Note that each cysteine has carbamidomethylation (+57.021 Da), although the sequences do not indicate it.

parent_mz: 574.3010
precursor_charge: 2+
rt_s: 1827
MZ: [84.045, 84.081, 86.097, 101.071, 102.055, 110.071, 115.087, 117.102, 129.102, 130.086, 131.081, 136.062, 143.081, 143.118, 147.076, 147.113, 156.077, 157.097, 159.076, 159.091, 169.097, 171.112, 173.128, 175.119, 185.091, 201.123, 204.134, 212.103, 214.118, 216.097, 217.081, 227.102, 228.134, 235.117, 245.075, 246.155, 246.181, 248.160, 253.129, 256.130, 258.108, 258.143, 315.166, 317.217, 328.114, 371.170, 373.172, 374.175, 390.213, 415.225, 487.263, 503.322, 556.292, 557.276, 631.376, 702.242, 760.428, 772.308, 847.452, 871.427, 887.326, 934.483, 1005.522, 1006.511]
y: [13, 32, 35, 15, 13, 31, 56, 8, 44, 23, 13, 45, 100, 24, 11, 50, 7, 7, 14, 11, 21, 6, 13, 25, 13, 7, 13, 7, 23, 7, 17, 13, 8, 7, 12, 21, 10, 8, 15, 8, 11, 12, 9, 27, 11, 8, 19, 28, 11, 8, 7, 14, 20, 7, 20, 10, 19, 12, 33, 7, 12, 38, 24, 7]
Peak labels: [(147.113, "y1 +K"), (246.181, "y2 +V"), (317.217, "y3 +A"), (503.322, "y5 +SV"), (631.376, "y6 +Q"), (847.452, "y8 +SE"), (934.483, "y9 +S"), (1005.522, "y10 +A"), (143.081, "b2 +AA"), (214.118, "b3 +A"), (129.102, "y1-H2O"), (130.086, "y1-NH3"), (415.225, "y8-H2O²⁺"), (115.087, "a2"), (258.143, "internal SVA"), (315.166, "internal QSV"), (84.045, "imm(E-H2O)"), (84.081, "imm(K-NH3)"), (101.071, "imm(Q)"), (102.055, "imm(E)")]
Match: AAASSEQSVAVK
Certainty: 99%
Modified residues: none; Calculated monoisotopic mass: 1146.5881 Da; Share of listed intensity explained: 48%; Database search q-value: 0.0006; Source protein: Brain acid soluble protein 1 (Basp1, Q91XV3); Protein's organism: Mus musculus; Observed mass: 1146.587 Da; Cleavage: one end was not made by the enzyme

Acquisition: This one is from Mus musculus. The sample: genotype: wild type. Digestion of the proteins employed trypsin. Data were collected with HCD fragmentation on Q Exactive Plus.